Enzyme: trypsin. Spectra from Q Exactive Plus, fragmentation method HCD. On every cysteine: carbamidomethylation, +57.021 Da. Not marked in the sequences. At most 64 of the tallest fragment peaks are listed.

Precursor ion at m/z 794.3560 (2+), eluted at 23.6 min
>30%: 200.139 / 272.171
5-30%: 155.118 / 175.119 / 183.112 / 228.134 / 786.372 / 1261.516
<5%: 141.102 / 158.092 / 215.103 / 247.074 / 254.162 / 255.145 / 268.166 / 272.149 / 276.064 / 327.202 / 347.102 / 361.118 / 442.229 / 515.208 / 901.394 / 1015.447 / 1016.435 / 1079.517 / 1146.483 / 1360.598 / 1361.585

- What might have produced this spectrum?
  NIVDMNDPSQSDPR [0.99]

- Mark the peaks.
  175.119 = y1, 272.171 = y2, 786.372 = y7, 901.394 = y8, 1015.447 = y9, 1146.483 = y10, 1261.516 = y11, 228.134 = b2, 327.202 = b3, 442.229 = b4, 158.092 = y1-NH3, 254.162 = y2-H2O, 255.145 = y2-NH3, 200.139 = a2, 215.103 = internal VD, 247.074 = internal DM, 361.118 = internal DMN, 515.208 = internal PSQSD

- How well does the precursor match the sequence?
  Theoretical m/z = 794.3570, thus error = -1.3 ppm.

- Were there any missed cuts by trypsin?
  There are none.

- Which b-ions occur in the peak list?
  b2, b3 and b4.